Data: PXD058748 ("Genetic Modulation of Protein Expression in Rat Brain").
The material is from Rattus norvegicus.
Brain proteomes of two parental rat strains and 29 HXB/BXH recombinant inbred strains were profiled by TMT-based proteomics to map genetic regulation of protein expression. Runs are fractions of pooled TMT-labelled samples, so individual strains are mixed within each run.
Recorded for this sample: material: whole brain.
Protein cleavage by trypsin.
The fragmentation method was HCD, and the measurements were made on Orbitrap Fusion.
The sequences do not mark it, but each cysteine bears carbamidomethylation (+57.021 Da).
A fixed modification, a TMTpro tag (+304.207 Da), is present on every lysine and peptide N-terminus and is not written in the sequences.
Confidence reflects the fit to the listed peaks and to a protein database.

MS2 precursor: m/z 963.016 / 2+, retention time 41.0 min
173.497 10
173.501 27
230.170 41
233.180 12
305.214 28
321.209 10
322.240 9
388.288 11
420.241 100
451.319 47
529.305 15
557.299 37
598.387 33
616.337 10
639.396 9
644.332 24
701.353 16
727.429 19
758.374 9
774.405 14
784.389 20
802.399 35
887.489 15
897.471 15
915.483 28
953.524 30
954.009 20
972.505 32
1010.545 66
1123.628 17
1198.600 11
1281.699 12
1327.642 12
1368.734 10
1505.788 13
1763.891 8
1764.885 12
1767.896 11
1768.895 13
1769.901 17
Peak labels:
451.319 → y1 +K
598.387 → y2 +F
727.429 → y3 +E
953.524 → y5 +PE
1010.545 → y6 +G
1123.628 → y7 +L
1281.699 → y9 +GT
1368.734 → y10 +S
1505.788 → y11 +H
420.241 → b1 +D
557.299 → b2 +H
644.332 → b3 +S
701.353 → b4 +G
802.399 → b5 +T
915.483 → b6 +L
972.505 → b7 +G
1198.600 → b9 +PE
1327.642 → b10 +E
784.389 → b5-H2O
897.471 → b6-H2O
529.305 → a2
616.337 → a3
774.405 → a5
887.489 → a6
954.009 → p-H2O++
305.214 → whole tag
Leading candidate: DHSGTLGPEEFK
ID confidence: near certain
Modifications: only the fixed ones
Monoisotopic mass: 1924.0187 Da
Intensity explained: 77%
Cleavages seen: 10 of 11
Protein match: Alpha-actinin-1 (Actn1, Q9Z1P2)
Location: 761-772
Species: Rattus norvegicus
Neutral mass: 1924.017 Da